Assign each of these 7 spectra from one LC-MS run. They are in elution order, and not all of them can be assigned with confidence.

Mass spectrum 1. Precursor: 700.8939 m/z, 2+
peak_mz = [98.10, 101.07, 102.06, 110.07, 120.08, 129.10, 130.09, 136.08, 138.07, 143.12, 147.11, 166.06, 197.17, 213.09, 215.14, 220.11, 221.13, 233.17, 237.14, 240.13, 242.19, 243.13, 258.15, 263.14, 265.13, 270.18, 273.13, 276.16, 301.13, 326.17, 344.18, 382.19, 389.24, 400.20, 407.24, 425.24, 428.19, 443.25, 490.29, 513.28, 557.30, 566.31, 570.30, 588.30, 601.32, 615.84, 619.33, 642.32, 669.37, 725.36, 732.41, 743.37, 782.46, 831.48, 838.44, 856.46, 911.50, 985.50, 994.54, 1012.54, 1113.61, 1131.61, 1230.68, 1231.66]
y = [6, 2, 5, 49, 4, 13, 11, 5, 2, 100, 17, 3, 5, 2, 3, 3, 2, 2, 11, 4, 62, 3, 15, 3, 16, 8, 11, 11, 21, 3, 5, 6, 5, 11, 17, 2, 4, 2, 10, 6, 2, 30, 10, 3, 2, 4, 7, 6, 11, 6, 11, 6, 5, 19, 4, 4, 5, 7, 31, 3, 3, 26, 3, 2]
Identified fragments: 147.11 [y1] | 276.16 [y2] | 389.24 [y3] | 490.29 [y4] | 619.33 [y5] | 732.41 [y6] | 831.48 [y7] | 994.54 [y8] | 1131.61 [y9] | 566.31 [y9 2+] | 1230.68 [y10] | 615.84 [y10 2+] | 270.18 [b2] | 407.24 [b3] | 570.30 [b4] | 669.37 [b5] | 782.46 [b6] | 911.50 [b7] | 1012.54 [b8] | 129.10 [y1-H2O] | 130.09 [y1-NH3] | 258.15 [y2-H2O] | 601.32 [y5-H2O] | 557.30 [y9-H2O 2+] | 143.12 [a1] | 242.19 [a2] | 215.14 [internal TL] | 237.14 [internal VH] | 243.13 [internal IE] | 263.14 [internal YV] | 273.13 [internal HY-CO] | 301.13 [internal HY] | 326.17 [internal IET-H2O] | 344.18 [internal IET] | 400.20 [internal VHY] | 443.25 [internal VIET] | 513.28 [internal HYVI] | 102.06 [imm(E)] | 110.07 [imm(H)] | 136.08 [imm(Y)]
Best hit: (cam)-IVHYVIETLEK
Probability correct: 85%

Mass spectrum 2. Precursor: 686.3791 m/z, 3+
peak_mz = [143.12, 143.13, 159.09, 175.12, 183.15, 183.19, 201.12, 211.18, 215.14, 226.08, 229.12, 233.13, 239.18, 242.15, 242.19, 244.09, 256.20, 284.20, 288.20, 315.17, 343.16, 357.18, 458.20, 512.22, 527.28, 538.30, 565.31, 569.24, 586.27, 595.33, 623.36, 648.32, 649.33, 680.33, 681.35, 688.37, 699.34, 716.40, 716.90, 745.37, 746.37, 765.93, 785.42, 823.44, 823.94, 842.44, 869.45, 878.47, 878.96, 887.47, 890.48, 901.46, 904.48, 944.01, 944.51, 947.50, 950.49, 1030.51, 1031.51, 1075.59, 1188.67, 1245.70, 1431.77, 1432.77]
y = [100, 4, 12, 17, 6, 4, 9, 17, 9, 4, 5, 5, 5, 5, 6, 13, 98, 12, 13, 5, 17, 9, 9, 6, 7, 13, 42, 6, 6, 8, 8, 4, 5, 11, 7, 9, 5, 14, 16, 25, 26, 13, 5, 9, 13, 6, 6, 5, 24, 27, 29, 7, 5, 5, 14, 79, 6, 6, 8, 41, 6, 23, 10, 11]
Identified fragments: 175.12 [y1] | 565.31 [y5] | 680.33 [y6] | 890.48 [y8] | 947.50 [y9] | 1075.59 [y10] | 538.30 [y10 2+] | 1188.67 [y11] | 1245.70 [y12] | 623.36 [y12 2+] | 1431.77 [y13] | 716.40 [y13 2+] | 765.93 [y14 2+] | 823.44 [y15 2+] | 887.47 [y16 2+] | 944.01 [y17 2+] | 284.20 [b2] | 527.28 [b4] | 869.45 [b7] | 878.47 [y16-H2O 2+] | 878.96 [y16-NH3 2+] | 143.12 [a1] | 256.20 [a2] | 201.12 [internal ID-CO] | 229.12 [internal ID] | 242.15 [internal IQ] | 242.19 [internal IK] | 343.16 [internal QDV] | 357.18 [internal IQD] | 458.20 [internal DVWG] | 159.09 [imm(W)] | 716.90 [y13 2+ iso1] | 823.94 [y15 2+ iso1] | 1432.77 [y13 iso1]
Best hit: (cam)-LIQDVWGIKGPIDAAFTR
Probability correct: 70%

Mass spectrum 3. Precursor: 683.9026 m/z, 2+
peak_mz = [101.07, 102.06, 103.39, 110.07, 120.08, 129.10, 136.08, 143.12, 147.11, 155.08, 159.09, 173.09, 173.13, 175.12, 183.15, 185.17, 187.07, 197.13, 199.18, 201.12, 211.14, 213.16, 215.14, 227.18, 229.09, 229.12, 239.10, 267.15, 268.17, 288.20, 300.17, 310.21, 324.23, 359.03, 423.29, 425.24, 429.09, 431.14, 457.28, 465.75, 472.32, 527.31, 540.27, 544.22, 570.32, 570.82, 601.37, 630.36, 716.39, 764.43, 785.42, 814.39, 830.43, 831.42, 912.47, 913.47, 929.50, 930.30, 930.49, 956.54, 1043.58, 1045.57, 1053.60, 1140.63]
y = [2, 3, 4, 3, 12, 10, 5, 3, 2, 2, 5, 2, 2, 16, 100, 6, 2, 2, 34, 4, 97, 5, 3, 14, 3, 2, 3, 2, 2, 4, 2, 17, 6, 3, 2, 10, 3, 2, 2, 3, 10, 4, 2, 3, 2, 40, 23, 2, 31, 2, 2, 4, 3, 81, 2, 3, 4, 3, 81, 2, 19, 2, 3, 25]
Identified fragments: 175.12 [y1] | 288.20 [y2] | 472.32 [y4] | 601.37 [y5] | 716.39 [y6] | 831.42 [y7] | 930.49 [y8] | 465.75 [y8 2+] | 1043.58 [y9] | 1140.63 [y10] | 570.82 [y10 2+] | 227.18 [b2] | 324.23 [b3] | 814.39 [y7-NH3] | 913.47 [y8-NH3] | 199.18 [a2] | 183.15 [internal LP-CO] | 185.17 [internal LV-CO] | 211.14 [internal LP] | 213.16 [internal LV] | 310.21 [internal PLV] | 423.29 [internal LPLV] | 425.24 [internal PLVN(deam)] | 431.14 [internal N(deam)DEA] | 540.27 [internal PLVN(deam)D] | 102.06 [imm(E)]
Best hit: LLPLVN(deam)DEALIR
Probability correct: 99%

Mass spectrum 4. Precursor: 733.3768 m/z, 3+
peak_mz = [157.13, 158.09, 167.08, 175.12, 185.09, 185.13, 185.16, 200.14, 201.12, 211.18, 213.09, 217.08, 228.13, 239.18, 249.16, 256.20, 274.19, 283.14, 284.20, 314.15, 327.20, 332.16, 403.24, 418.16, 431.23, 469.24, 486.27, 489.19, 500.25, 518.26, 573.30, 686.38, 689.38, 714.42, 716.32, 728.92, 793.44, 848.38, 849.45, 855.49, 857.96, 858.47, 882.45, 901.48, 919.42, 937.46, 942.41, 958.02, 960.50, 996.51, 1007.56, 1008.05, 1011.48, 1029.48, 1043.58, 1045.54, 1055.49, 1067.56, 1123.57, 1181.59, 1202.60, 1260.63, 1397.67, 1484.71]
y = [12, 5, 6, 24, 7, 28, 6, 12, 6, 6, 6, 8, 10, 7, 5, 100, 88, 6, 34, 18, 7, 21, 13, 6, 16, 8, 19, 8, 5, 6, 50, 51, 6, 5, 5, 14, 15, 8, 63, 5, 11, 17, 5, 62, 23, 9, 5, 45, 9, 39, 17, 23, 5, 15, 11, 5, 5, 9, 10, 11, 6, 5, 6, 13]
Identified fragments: 175.12 [y1] | 274.19 [y2] | 486.27 [y4] | 573.30 [y5] | 686.38 [y6] | 849.45 [y7] | 996.51 [y8] | 1067.56 [y9] | 1181.59 [y10] | 1397.67 [y12] | 1484.71 [y13] | 284.20 [b2] | 714.42 [b6] | 1202.60 [b11] | 158.09 [y1-NH3] | 469.24 [y4-NH3] | 256.20 [a2] | 167.08 [internal PS-H2O] | 185.09 [internal PS] | 201.12 [internal LS] | 213.09 [internal PD] | 217.08 [internal SE] | 314.15 [internal PSF-H2O] | 332.16 [internal PSF] | 418.16 [internal SSEN] | 431.23 [internal PSFV] | 518.26 [internal PSFVS]
Best hit: (cam)-LLPSFVSSENAFYLSPDVR
Probability correct: 55%

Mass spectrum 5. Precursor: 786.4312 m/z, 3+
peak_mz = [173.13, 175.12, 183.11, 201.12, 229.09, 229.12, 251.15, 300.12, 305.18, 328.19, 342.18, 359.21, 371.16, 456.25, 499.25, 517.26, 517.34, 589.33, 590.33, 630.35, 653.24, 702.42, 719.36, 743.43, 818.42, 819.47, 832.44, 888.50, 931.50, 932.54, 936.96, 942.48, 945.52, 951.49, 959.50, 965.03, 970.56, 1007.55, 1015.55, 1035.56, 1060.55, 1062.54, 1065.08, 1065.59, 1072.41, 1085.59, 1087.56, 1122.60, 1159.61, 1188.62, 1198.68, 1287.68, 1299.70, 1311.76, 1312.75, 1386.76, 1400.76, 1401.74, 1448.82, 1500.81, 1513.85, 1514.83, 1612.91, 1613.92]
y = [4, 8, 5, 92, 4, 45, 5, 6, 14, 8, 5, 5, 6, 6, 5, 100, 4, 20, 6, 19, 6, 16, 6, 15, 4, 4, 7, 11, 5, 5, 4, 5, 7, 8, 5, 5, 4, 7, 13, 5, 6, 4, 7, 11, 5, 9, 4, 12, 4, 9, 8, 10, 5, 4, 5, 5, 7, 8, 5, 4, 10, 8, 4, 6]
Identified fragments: 305.18 [y3] | 517.26 [y5] | 630.35 [y6] | 743.43 [y7] | 970.56 [y9] | 1085.59 [y10] | 1198.68 [y11] | 1311.76 [y12] | 1448.82 [y13] | 965.03 [y18 2+] | 1015.55 [y19 2+] | 1065.08 [y20 2+] | 229.12 [b2] | 328.19 [b3] | 1159.61 [b11] | 499.25 [y5-H2O] | 201.12 [a2] | 251.15 [internal IH] | 300.12 [internal PDS] | 371.16 [internal PDSA] | 456.25 [internal IDQV] | 1065.59 [y20 2+ iso1]
Best hit: DIVTNN(-nh3)GVIHLIDQVLIPDSAK
Probability correct: 35%
Next best: DIVTN(-nh3)NGVIHLIDQVLIPDSAK 35%
These differ only in where the modification sits.

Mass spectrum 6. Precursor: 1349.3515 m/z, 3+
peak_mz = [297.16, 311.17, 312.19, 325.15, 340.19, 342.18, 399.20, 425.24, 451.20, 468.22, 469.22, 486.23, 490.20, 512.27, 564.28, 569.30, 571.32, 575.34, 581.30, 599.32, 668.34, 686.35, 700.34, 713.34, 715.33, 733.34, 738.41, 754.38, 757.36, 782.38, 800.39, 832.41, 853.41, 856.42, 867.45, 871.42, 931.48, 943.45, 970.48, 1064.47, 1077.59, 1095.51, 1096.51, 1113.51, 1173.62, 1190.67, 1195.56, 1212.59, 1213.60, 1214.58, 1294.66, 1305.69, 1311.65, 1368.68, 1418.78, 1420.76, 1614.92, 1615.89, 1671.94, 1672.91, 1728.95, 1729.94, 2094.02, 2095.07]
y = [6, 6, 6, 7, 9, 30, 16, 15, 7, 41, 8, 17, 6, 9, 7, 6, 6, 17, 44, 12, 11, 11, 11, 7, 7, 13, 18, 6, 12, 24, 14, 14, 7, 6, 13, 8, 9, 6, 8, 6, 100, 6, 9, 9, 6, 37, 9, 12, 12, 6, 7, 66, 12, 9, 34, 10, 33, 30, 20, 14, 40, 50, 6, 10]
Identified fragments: 575.34 [y5] | 738.41 [y6] | 867.45 [y7] | 1077.59 [y9] | 1190.67 [y10] | 1305.69 [y11] | 1418.78 [y12] | 1614.92 [y14] | 1671.94 [y15] | 1728.95 [y16] | 342.18 [b3] | 399.20 [b4] | 486.23 [b5] | 599.32 [b6] | 686.35 [b7] | 800.39 [b8] | 1113.51 [b11] | 1212.59 [b12] | 1311.65 [b13] | 1368.68 [b14] | 1173.62 [y10-NH3] | 325.15 [b3-NH3] | 468.22 [b5-H2O] | 581.30 [b6-H2O] | 668.34 [b7-H2O] | 782.38 [b8-H2O] | 1095.51 [b11-H2O] | 1195.56 [b12-NH3] | 571.32 [a6] | 311.17 [internal GGPV] | 312.19 [internal PIT] | 340.19 [internal PLE] | 425.24 [internal PVID] | 490.20 [internal TC(cam)ID] | 512.27 [internal PSEVV] | 569.30 [internal PSEVVG] | 733.34 [internal PLEYTE] | 1213.60 [b12 iso1] | 1729.94 [y16 iso1]
Best hit: (cam)-NAVGSISNPSEVVGPITC(cam)IDSYGGPVIDLPLEYTEVVK
Probability correct: 65%

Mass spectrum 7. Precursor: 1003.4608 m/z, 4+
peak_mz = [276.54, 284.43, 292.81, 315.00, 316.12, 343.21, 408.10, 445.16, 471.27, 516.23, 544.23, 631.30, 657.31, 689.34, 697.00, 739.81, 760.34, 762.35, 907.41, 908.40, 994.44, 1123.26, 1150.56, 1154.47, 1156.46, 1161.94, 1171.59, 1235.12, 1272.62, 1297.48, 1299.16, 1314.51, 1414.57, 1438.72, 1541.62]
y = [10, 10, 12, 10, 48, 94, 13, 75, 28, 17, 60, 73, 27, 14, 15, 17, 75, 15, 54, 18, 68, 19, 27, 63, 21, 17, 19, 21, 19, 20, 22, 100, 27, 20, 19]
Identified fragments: 343.21 [y3] | 471.27 [y4] | 631.30 [y5] | 760.34 [y6] | 907.41 [y7] | 994.44 [y8] | 1154.47 [y9] | 1314.51 [y10] | 1541.62 [y12] | 316.12 [b3] | 445.16 [b4] | 544.23 [b5] | 657.31 [b6] | 1297.48 [y10-NH3] | 408.10 [internal C(cam)C(cam)S]
Best hit: DAEEVISQTIHTIADM(ox)IKNN(deam)VEQVC(cam)C(cam)SFEC(cam)QPAR with an M+1 precursor
Probability correct: 35%
Next best: DAEEVISQTIHTIADM(ox)IKN(deam)NVEQVC(cam)C(cam)SFEC(cam)QPAR with an M+1 precursor 30%; DAEEVISQ(deam)TIHTIADM(ox)IKNNVEQVC(cam)C(cam)SFEC(cam)QPAR with an M+1 precursor 15%

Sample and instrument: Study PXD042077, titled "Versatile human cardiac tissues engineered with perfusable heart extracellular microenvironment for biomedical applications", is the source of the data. Sample: Sus scrofa domesticus. Sample conditions: material: decellularized heart extracellular matrix hydrogel. Digestion: trypsin. Instrument used: Q Exactive HF. Fragmentation used: HCD.